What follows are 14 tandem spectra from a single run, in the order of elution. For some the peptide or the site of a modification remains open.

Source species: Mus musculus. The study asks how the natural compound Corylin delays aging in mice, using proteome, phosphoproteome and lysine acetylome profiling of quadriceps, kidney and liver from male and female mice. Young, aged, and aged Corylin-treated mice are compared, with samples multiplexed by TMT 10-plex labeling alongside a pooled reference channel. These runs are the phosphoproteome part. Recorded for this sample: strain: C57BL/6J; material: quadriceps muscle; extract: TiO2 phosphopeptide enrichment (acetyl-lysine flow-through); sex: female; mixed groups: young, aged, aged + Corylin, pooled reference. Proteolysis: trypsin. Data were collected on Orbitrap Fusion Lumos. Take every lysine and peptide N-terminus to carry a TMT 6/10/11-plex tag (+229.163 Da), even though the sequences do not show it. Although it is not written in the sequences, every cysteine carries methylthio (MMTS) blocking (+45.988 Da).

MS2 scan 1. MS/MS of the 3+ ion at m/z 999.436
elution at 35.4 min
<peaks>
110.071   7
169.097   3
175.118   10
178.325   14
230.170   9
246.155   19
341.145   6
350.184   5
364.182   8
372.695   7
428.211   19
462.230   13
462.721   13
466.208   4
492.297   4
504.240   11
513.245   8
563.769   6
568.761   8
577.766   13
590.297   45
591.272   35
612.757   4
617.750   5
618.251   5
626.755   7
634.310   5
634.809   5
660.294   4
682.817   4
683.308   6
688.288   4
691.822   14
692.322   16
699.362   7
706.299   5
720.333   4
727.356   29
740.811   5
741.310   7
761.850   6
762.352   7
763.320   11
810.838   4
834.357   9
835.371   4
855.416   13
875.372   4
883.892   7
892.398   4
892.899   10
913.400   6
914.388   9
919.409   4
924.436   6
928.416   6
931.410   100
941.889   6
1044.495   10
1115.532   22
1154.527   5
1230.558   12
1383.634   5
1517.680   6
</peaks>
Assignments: 110.07 (imm(H)), 169.10 (internal-PA), 175.12 (y1), 230.17 (intact tag), 246.16 (y2), 341.15 (internal-PAGD), 364.18 (b5²⁺), 428.21 (b6²⁺), 462.23 (y4), 462.72 (b7-H3PO4²⁺), 466.21 (y9²⁺), 513.25 (b8-H3PO4²⁺), 577.77 (b9-H3PO4²⁺), 590.30 (b4), 591.27 (y5), 617.75 (b9-H2O²⁺), 618.25 (b9-H2O²⁺ 13C), 626.76 (b9²⁺), 634.31 (b10-H3PO4²⁺), 634.81 (b10-H3PO4²⁺ 13C), 688.29 (y6-H2O), 691.82 (b11-H3PO4²⁺), 692.32 (b11-H3PO4²⁺ 13C), 699.36 (a5), 706.30 (y6), 720.33 (b12-H3PO4²⁺), 727.36 (b5), 740.81 (b11²⁺), 741.31 (b11²⁺ 13C), 763.32 (y7), 810.84 (b13-H2O²⁺), 834.36 (y8), 855.42 (b6), 892.40 (b15-H3PO4²⁺), 913.40 (y9-H2O), 914.39 (y9-NH3), 924.44 (b7-H3PO4), 928.42 (y18-H2O²⁺), 931.41 (y9), 1044.50 (y10), 1115.53 (y11), 1154.53 (b9-H3PO4), 1230.56 (y12)
Rank 1: TGSDHQS[+79.9663]TELDGTQDAIPAGDESEAR [98%]
Cleavages seen: 16 of 25

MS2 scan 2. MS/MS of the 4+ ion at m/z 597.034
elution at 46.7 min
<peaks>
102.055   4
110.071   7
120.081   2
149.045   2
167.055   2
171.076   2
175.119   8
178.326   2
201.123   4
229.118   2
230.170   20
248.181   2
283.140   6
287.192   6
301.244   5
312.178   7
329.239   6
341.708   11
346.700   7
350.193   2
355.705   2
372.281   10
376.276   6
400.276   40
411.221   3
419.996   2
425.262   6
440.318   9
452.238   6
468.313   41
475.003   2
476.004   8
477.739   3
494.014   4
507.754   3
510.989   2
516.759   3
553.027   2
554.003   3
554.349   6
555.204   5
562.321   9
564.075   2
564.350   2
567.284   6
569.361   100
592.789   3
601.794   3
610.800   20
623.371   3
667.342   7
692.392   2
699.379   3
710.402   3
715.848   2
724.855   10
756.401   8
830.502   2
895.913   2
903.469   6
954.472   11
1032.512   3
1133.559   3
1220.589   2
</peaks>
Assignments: 102.06 (imm(E)), 110.07 (imm(H)), 120.08 (imm(F)), 175.12 (y1), 201.12 (internal-LS), 229.12 (internal-DL), 230.17 (intact tag), 287.19 (b1), 312.18 (y2), 350.19 (y5²⁺), 372.28 (a2), 400.28 (b2), 425.26 (y3), 452.24 (y7²⁺), 507.75 (y8-H2O²⁺), 516.76 (y8²⁺), 554.35 (b4), 562.32 (y4), 567.28 (y9²⁺), 601.79 (y10-H2O²⁺), 610.80 (y10²⁺), 623.37 (b5-H3PO4), 667.34 (y11²⁺), 699.38 (y5), 710.40 (b6-H3PO4), 715.85 (y12-H2O²⁺), 724.86 (y12²⁺), 756.40 (y6), 895.91 (y16-H3PO4²⁺), 903.47 (y7), 954.47 (b8-H3PO4), 1032.51 (y8), 1133.56 (y9), 1220.59 (y10)
Rank 1: GIPGS[+79.9663]SEDLSTEFGHHIHR [70%] or GIPGSS[+79.9663]EDLSTEFGHHIHR [30%]

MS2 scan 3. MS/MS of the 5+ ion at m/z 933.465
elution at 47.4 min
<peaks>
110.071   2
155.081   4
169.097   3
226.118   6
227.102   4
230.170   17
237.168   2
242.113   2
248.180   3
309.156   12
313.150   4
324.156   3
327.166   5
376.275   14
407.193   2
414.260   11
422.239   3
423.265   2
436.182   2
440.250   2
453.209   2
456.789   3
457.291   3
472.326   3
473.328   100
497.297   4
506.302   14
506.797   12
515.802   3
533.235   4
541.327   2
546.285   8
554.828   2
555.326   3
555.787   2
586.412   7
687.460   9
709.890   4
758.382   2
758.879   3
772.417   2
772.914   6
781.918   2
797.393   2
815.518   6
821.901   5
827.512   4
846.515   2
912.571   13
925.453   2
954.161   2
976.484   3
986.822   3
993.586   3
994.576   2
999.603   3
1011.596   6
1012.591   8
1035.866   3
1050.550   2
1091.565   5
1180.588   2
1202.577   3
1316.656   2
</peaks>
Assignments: 110.07 (imm(H)), 155.08 (internal-PG), 169.10 (internal-PA), 226.12 (internal-PGA), 227.10 (internal-PE), 230.17 (intact tag), 237.17 (y2²⁺), 242.11 (internal-SPG), 313.15 (internal-PASG), 324.16 (internal-PEP), 327.17 (internal-PGAT), 376.28 (y1), 407.19 (internal-PPPD), 414.26 (b4-H3PO4²⁺), 440.25 (internal-PGATI), 456.79 (y7²⁺), 457.29 (y7²⁺ 13C), 473.33 (y2), 506.30 (b6-H3PO4²⁺), 546.29 (b6-H2O²⁺), 554.83 (b7-H3PO4²⁺), 555.33 (y10-H2O²⁺), 586.41 (y3), 687.46 (y4), 758.38 (b10²⁺), 758.88 (b10²⁺ 13C), 815.52 (y6), 827.51 (b4-H3PO4), 912.57 (y7), 999.60 (y8), 1011.60 (b6-H3PO4), 1012.59 (b6-H3PO4 13C), 1091.57 (b6-H2O)
Rank 1: GNKS[+79.9663]PSPPPDGS[+79.9663]PAATPEIRVNHEPEPASGASPGATIPK isolated at M+1 [35%] or GNKS[+79.9663]PSPPPDGSPAAT[+79.9663]PEIRVNHEPEPASGASPGATIPK isolated at M+1 [25%] or GNKS[+79.9663]PSPPPDGSPAATPEIRVNHEPEPAS[+79.9663]GASPGATIPK isolated at M+1 [15%] or GNKS[+79.9663]PSPPPDGSPAATPEIRVNHEPEPASGAS[+79.9663]PGATIPK isolated at M+1 [5%] or something unlisted [20%]

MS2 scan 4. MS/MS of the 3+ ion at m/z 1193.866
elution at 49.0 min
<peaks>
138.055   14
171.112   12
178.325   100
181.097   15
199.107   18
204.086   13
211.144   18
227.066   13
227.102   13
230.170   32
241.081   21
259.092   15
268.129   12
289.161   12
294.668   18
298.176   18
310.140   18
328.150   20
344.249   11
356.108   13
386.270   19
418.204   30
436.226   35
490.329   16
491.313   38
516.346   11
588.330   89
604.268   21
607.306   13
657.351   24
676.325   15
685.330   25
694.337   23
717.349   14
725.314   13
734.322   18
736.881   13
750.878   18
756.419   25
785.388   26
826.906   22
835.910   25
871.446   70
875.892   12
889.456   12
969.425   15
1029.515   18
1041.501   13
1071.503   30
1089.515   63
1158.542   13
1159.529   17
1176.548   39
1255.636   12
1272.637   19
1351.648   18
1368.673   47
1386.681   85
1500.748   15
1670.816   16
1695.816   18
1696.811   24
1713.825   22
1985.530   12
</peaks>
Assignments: 171.11 (internal-LG), 181.10 (internal-TP-H2O), 199.11 (internal-TP), 211.14 (internal-PL), 227.10 (internal-EP), 230.17 (intact tag), 241.08 (internal-EE-H2O), 259.09 (internal-EE), 289.16 (y2), 294.67 (b3²⁺), 298.18 (internal-PLS), 310.14 (internal-PTE-H2O), 328.15 (internal-PTE), 386.27 (b1), 418.20 (y3), 436.23 (b6-H3PO4²⁺), 588.33 (b3), 604.27 (y5), 657.35 (b4-H3PO4), 685.33 (y13-NH3²⁺), 717.35 (y6), 734.32 (b12-H3PO4²⁺), 756.42 (b5-H3PO4), 871.45 (b6-H3PO4), 969.43 (b6), 1071.50 (y10-H2O), 1089.52 (y10), 1158.54 (y11-H2O), 1159.53 (y11-NH3), 1176.55 (y11), 1368.67 (y13-H2O), 1386.68 (y13), 1695.82 (y16-H2O), 1696.81 (y16-NH3), 1713.83 (y16)
Rank 1: RSN[+0.9840]S[+79.9663]VDT[+79.9663]GPSSSLSTPTEPLSPTSSLGEERN [90%]
Cleavages seen: 11 of 30

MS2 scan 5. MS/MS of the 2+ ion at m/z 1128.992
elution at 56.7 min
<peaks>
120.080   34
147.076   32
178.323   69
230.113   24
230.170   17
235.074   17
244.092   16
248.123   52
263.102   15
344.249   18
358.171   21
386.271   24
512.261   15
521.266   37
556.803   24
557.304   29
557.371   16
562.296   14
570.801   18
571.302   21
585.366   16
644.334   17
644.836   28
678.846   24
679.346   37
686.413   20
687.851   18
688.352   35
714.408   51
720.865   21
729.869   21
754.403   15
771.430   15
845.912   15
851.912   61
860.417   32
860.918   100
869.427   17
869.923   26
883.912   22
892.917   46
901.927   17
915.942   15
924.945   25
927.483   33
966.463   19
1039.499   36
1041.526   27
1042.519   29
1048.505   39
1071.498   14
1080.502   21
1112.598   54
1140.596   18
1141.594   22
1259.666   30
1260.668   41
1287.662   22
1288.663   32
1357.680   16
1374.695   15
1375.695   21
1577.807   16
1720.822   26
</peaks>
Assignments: 120.08 (imm(F)), 147.08 (y1), 230.11 (y2-H2O), 230.17 (intact tag), 248.12 (y2), 358.17 (y3-H2O), 386.27 (b1), 521.27 (b9-H3PO4²⁺), 557.37 (a4), 570.80 (b10-H3PO4²⁺), 571.30 (b10-H3PO4²⁺ 13C), 585.37 (b4), 644.33 (b11-H3PO4²⁺), 686.41 (a5), 687.85 (b12-H3PO4²⁺), 714.41 (b5), 754.40 (b6-NH3), 771.43 (b6), 927.48 (b8-H3PO4), 1041.53 (b9-H3PO4), 1140.60 (b10-H3PO4), 1141.59 (b10-H3PO4 13C), 1287.66 (b11-H3PO4), 1288.66 (b11-H3PO4 13C), 1374.70 (b12-H3PO4), 1375.70 (b12-H3PO4 13C)
Rank 1: RAGAEGSS[+79.9663]NVFSM[+15.9949]FDQTQ [55%] or RAGAEGS[+79.9663]SNVFSM[+15.9949]FDQTQ [35%]

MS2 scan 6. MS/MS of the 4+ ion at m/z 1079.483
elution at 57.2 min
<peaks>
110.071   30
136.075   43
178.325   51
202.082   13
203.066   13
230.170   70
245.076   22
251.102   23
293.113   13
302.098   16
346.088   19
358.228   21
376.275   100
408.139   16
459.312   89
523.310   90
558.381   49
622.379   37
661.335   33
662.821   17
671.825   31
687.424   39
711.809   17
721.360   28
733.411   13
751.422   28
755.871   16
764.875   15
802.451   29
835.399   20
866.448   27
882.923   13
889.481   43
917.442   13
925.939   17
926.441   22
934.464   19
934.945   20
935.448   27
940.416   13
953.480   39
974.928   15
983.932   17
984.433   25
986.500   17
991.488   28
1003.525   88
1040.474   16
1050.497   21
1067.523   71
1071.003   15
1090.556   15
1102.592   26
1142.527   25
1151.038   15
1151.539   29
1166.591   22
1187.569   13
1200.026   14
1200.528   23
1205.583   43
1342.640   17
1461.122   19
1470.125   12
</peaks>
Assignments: 110.07 (imm(H)), 136.08 (imm(Y)), 202.08 (internal-NS), 203.07 (internal-SD), 230.17 (intact tag), 245.08 (internal-ED), 293.11 (internal-YE), 302.10 (internal-GED), 346.09 (internal-DDD), 358.23 (b1), 376.28 (y1), 408.14 (internal-EDY), 459.31 (y2-CH4SO), 523.31 (y2), 558.38 (y3-CH4SO), 622.38 (y3), 661.34 (b4), 662.82 (b11-H2O²⁺), 671.83 (b11²⁺), 687.42 (y4-CH4SO), 721.36 (b12²⁺), 733.41 (y4-H2O), 751.42 (y4), 755.87 (b13-H3PO4²⁺), 802.45 (y5-CH4SO), 835.40 (b6), 866.45 (y5), 889.48 (y6-CH4SO), 917.44 (b7-NH3), 934.46 (b7), 940.42 (b16-H2O²⁺), 953.48 (y6), 983.93 (b17-H2O²⁺), 984.43 (b17-NH3²⁺), 991.49 (b8), 1003.53 (y7-CH4SO), 1040.47 (b18-H2O²⁺), 1050.50 (y7-NH3), 1067.52 (y7), 1090.56 (b9), 1102.59 (y8-CH4SO), 1151.04 (b21-H3PO4²⁺), 1151.54 (b21-H3PO4²⁺ 13C), 1166.59 (y8), 1187.57 (b10-H2O), 1200.03 (b21²⁺), 1200.53 (y19-H2O²⁺), 1205.58 (b10), 1342.64 (b11)
Rank 1: QTSDSSVGVN[+0.9840]HVS[+79.9663]STTSLGEDYEDDDLVNSDEVM[+15.9949]K [90%]
Cleavages seen: 18 of 34

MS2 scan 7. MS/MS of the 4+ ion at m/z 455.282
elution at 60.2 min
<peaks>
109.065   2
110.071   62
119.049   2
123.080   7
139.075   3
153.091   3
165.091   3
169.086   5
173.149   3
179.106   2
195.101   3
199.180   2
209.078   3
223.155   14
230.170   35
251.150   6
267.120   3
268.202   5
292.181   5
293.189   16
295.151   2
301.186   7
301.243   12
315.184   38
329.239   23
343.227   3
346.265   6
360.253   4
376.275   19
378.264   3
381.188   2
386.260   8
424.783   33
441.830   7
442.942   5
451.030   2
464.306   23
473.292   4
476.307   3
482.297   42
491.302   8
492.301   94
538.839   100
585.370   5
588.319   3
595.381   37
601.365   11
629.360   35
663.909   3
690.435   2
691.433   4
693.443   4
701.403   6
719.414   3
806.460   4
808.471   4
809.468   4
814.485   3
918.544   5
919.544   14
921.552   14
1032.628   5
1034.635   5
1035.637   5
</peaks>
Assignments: no ion series assigned
Rank 1: none found

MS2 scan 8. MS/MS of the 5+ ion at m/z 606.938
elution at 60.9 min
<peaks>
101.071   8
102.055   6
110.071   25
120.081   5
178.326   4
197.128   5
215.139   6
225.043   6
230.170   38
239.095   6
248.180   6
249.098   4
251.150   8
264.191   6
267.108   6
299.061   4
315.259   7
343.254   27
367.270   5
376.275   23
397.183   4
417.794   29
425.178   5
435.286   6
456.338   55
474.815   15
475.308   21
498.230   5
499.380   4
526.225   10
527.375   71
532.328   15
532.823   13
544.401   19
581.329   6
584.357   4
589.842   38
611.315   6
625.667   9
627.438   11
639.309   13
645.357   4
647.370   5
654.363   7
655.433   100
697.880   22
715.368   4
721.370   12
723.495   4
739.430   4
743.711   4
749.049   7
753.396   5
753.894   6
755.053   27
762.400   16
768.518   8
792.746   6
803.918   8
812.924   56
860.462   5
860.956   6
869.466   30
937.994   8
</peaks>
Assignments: 101.07 (imm(Q)), 102.06 (imm(E)), 110.07 (imm(H)), 197.13 (internal-IT-H2O), 215.14 (internal-IT), 230.17 (intact tag), 249.10 (internal-EH-H2O), 251.15 (internal-HL), 267.11 (internal-EH), 315.26 (a1), 343.25 (b1), 367.27 (y2²⁺), 376.28 (y1), 417.79 (y3²⁺), 425.18 (internal-GTEH), 456.34 (b2), 474.82 (y4²⁺), 499.38 (a3), 527.38 (b3), 532.33 (y5²⁺), 581.33 (y6-NH3²⁺), 589.84 (y6²⁺), 625.67 (y12³⁺), 627.44 (a4), 645.36 (y7-H2O²⁺), 647.37 (b10²⁺), 654.36 (y7²⁺), 655.43 (b4), 697.88 (y8²⁺), 721.37 (y15³⁺), 753.40 (y9-H2O²⁺), 753.89 (y9-NH3²⁺), 755.05 (y16³⁺), 762.40 (y9²⁺), 768.52 (b5), 792.75 (y17³⁺), 803.92 (y10-H2O²⁺), 812.92 (y10²⁺), 860.46 (y11-H2O²⁺), 860.96 (y11-NH3²⁺), 869.47 (y11²⁺), 937.99 (y12²⁺)
Rank 1: ILAQITGTEHLTESEN[+0.9840]DNTKK [65%] or ILAQITGTEHLTESENDN[+0.9840]TKK [35%]

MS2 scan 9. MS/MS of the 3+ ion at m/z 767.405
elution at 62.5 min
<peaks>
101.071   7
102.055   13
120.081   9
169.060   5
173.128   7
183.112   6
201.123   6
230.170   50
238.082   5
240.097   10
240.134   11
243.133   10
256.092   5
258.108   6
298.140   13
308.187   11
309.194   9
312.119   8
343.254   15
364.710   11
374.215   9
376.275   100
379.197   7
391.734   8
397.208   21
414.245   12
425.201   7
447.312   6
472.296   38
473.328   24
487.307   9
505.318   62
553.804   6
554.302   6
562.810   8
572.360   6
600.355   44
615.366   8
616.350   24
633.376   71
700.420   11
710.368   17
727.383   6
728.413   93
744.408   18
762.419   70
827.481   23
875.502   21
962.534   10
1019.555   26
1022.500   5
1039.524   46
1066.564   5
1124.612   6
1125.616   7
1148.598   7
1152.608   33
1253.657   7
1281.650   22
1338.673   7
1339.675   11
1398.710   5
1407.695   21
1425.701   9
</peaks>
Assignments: 101.07 (imm(Q)), 102.06 (imm(E)), 173.13 (internal-SL-CO), 183.11 (internal-SL-H2O), 201.12 (internal-SL), 230.17 (intact tag), 240.10 (internal-EQ-H2O), 243.13 (internal-LE), 258.11 (internal-EQ), 308.19 (y3-H2O²⁺), 312.12 (internal-VDD[-18.0106]), 343.25 (b1), 376.28 (y1), 425.20 (internal-VDD[-18.0106]L), 472.30 (b2), 487.31 (y2-H2O), 505.32 (y2), 572.36 (a3), 600.36 (b3), 615.37 (y3-H2O), 616.35 (y3-NH3), 633.38 (y3), 700.42 (a4), 728.41 (b4), 744.41 (y4-H2O), 762.42 (y4), 827.48 (b5), 875.50 (y5), 962.53 (y6), 1019.56 (y7), 1022.50 (b7-NH3), 1039.52 (b7), 1124.61 (a8), 1125.62 (a8 13C), 1148.60 (y8), 1152.61 (b8), 1253.66 (a9), 1281.65 (b9), 1338.67 (b10), 1339.68 (b10 13C), 1407.70 (b11-H2O), 1425.70 (b11)
Rank 1: LEQQVDD[-18.0106]LEGSLEQEK [45%] or LEQQVD[-18.0106]DLEGSLEQEK [45%]

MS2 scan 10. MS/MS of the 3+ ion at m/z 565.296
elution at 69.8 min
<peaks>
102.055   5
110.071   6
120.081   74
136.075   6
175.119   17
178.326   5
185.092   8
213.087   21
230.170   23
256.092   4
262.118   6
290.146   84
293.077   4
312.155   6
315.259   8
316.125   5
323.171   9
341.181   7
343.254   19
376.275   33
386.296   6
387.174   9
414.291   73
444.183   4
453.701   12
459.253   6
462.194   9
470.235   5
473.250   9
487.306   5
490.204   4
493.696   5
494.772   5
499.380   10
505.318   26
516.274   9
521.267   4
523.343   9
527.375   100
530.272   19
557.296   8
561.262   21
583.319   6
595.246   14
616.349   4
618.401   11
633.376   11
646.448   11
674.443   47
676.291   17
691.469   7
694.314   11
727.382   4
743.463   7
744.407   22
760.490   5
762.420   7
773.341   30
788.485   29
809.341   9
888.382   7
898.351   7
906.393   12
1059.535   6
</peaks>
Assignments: 120.08 (imm(F)), 175.12 (y1), 185.09 (internal-PD-CO), 213.09 (internal-PD), 230.17 (intact tag), 262.12 (internal-FN), 290.15 (y2), 312.16 (internal-PDV), 315.26 (a1), 343.25 (b1), 386.30 (a2), 414.29 (b2), 453.70 (y7²⁺), 490.20 (y3-H2O), 499.38 (a3), 527.38 (b3), 595.25 (y4), 646.45 (a4), 674.44 (b4), 694.31 (y5), 760.49 (a5), 788.49 (b5), 809.34 (y6), 888.38 (y7-H2O), 906.39 (y7)
Rank 1: LALFNPDVSW[+31.9898]DR [90%]
Cleavages seen: 10 of 11

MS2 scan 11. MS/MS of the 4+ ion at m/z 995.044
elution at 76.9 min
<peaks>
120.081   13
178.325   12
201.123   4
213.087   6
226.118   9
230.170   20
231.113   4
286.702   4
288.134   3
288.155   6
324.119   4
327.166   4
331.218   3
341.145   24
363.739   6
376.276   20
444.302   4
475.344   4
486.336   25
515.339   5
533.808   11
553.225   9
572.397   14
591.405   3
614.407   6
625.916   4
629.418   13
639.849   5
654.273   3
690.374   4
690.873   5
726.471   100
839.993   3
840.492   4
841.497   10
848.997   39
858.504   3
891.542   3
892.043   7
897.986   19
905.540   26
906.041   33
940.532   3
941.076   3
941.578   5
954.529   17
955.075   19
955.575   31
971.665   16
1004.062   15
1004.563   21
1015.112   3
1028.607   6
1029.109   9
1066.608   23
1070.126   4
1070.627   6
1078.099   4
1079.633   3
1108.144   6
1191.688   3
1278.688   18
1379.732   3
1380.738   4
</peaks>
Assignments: 120.08 (imm(F)), 201.12 (internal-VT), 213.09 (internal-PD), 226.12 (internal-PQ), 230.17 (intact tag), 286.70 (y3²⁺), 288.16 (internal-SVT), 331.22 (b1), 341.15 (internal-DPQ), 363.74 (y5²⁺), 376.28 (y1), 444.30 (b2), 475.34 (y2), 486.34 (b5²⁺), 515.34 (b3), 533.81 (y8²⁺), 553.23 (internal-PDPQD), 572.40 (y3), 591.41 (b7²⁺), 614.41 (b4), 625.92 (b8-H3PO4²⁺), 629.42 (y4), 639.85 (y10²⁺), 690.37 (y11²⁺), 690.87 (y11²⁺ 13C), 726.47 (y5), 841.50 (y6), 849.00 (b12-H3PO4²⁺), 897.99 (b12²⁺), 905.54 (b13-H3PO4²⁺), 906.04 (b13-H3PO4²⁺ 13C), 954.53 (b13²⁺), 955.08 (b14-H3PO4²⁺), 955.58 (b14-H3PO4²⁺ 13C), 971.67 (b5), 1004.06 (b14²⁺), 1004.56 (b14²⁺ 13C), 1028.61 (b15-H3PO4²⁺), 1029.11 (b15-H3PO4²⁺ 13C), 1066.61 (y8), 1278.69 (y10), 1379.73 (y11), 1380.74 (y11 13C)
Rank 1: TLAVKPLS[+79.9663]ETTDLVFTGVSVTPDPQDPGPVK isolated at M+1 [90%] or TLAVKPLSET[+79.9663]TDLVFTGVSVTPDPQDPGPVK isolated at M+1 [5%]
Cleavages seen: 18 of 30

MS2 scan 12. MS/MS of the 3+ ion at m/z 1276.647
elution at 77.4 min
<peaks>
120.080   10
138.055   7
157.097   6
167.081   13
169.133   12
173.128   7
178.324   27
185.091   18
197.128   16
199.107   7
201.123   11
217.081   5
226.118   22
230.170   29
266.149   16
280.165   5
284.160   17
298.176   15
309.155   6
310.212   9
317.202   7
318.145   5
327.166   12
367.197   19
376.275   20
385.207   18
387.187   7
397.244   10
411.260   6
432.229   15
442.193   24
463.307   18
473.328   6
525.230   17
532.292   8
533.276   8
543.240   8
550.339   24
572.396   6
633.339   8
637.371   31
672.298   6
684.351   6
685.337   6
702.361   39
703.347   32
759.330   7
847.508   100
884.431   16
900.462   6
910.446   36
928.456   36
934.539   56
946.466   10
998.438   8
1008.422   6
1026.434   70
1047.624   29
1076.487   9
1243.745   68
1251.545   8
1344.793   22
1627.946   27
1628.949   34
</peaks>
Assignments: 120.08 (imm(F)), 157.10 (internal-PS-CO), 167.08 (internal-PS-H2O), 169.13 (internal-VP-CO), 173.13 (internal-SL-CO), 185.09 (internal-PS), 197.13 (internal-VP), 199.11 (internal-TP), 201.12 (internal-SL), 217.08 (internal-N[+0.9840]T), 226.12 (internal-PQ), 230.17 (intact tag), 266.15 (internal-VPS-H2O), 280.17 (internal-VTP-H2O), 284.16 (internal-VPS), 298.18 (internal-VTP), 309.16 (internal-PQT-H2O), 310.21 (internal-PVL), 317.20 (b1), 327.17 (internal-PQT), 376.28 (y1), 385.21 (internal-PSVT), 387.19 (internal-SLAD), 397.24 (internal-VTPV), 411.26 (internal-TPVL), 432.23 (b2), 442.19 (internal-PQTD), 463.31 (y2), 533.28 (b3), 543.24 (internal-PQTDT), 550.34 (y3), 637.37 (y4), 703.35 (b5-H3PO4), 847.51 (y6), 928.46 (b7-H3PO4), 934.54 (y7), 998.44 (a7), 1008.42 (b7-H2O), 1026.43 (b7), 1047.62 (y8), 1243.75 (y10), 1251.55 (b9), 1344.79 (y11), 1627.95 (y14), 1628.95 (y14 13C)
Rank 1: SN[+0.9840]TTS[+79.9663]PQPQTDTFSLADVPSVTPVLSPLSSSK [55%] or SNTTS[+79.9663]PQ[+0.9840]PQTDTFSLADVPSVTPVLSPLSSSK [35%]

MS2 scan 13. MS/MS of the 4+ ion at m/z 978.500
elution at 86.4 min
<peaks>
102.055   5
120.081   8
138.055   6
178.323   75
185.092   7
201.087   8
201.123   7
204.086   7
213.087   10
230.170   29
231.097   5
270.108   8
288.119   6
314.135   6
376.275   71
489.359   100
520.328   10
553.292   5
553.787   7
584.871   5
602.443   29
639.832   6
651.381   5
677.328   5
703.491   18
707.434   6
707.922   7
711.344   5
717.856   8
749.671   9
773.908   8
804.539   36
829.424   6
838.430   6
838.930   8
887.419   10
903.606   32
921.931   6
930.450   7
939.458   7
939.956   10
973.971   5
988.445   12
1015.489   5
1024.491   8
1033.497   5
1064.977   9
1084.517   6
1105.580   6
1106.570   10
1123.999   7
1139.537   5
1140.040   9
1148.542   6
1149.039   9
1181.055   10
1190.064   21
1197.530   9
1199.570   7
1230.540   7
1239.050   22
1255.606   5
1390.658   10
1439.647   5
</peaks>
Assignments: 102.06 (imm(E)), 120.08 (imm(F)), 201.09 (internal-AE), 201.12 (internal-SL), 213.09 (internal-TQ[+0.9840]-H2O), 230.17 (intact tag), 231.10 (internal-TQ[+0.9840]), 270.11 (internal-AES-H2O), 288.12 (internal-AES), 376.28 (y1), 489.36 (y2), 553.79 (b7²⁺), 602.44 (y3), 703.49 (y4), 717.86 (b11-H3PO4²⁺), 804.54 (y5), 838.43 (b13-H3PO4²⁺), 838.93 (b13-H3PO4²⁺ 13C), 887.42 (b13²⁺), 903.61 (y6), 921.93 (b14-H2O²⁺), 939.46 (b15-H3PO4²⁺), 939.96 (b15-H3PO4²⁺ 13C), 988.45 (b15²⁺), 1033.50 (b17-H3PO4²⁺), 1106.57 (b7), 1124.00 (b18-H2O²⁺), 1148.54 (b19-H3PO4²⁺), 1149.04 (b19-H3PO4²⁺ 13C), 1197.53 (b19²⁺), 1239.05 (b20-H2O²⁺), 1255.61 (b21-H3PO4²⁺), 1439.65 (b24-NH3²⁺)
Rank 1: FRLDTQ[+0.9840]DT[+79.9663]ASSLQSDSTTETIAESIVTTILK [65%] or FRLDTQDT[+79.9663]ASSLQ[+0.9840]SDSTTETIAESIVTTILK [25%]

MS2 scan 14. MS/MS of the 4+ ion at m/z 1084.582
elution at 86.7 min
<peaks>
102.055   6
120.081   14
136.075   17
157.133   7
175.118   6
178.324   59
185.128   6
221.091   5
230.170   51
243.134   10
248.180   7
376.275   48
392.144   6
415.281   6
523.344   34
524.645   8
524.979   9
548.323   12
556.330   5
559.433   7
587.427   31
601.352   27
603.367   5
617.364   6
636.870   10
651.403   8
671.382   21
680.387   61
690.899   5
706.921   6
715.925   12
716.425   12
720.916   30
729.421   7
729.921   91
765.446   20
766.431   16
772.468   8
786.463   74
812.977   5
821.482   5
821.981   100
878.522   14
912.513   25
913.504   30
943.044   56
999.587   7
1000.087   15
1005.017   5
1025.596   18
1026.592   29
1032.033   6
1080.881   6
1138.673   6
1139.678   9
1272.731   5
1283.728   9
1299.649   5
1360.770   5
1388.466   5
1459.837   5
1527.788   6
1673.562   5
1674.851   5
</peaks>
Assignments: 102.06 (imm(E)), 120.08 (imm(F)), 136.08 (imm(Y)), 157.13 (internal-IA-CO), 185.13 (internal-IA), 221.09 (internal-GY), 230.17 (intact tag), 243.13 (internal-LE), 376.28 (y1), 392.14 (internal-EFD), 523.34 (y2), 559.43 (a1), 587.43 (b1), 601.35 (b7²⁺), 636.87 (b8²⁺), 651.40 (y3), 671.38 (b9-H2O²⁺), 680.39 (b9²⁺), 720.92 (b10-H2O²⁺), 729.92 (b10²⁺), 766.43 (y4), 786.46 (b11²⁺), 812.98 (b12-H2O²⁺), 821.98 (b12²⁺), 878.52 (b13²⁺), 913.50 (y5), 943.04 (b14²⁺), 999.59 (b15²⁺), 1000.09 (b15²⁺ 13C), 1272.73 (b8), 1283.73 (y9), 1527.79 (y11), 1674.85 (y12)
Rank 1: KPPTFGDASVIALELLNSGYEFDEGSIIFN[+0.9840]QFK [40%] or KPPTFGDASVIALELLNSGYEFDEGSIIFNQFK isolated at M+1 [5%] or something unlisted [55%]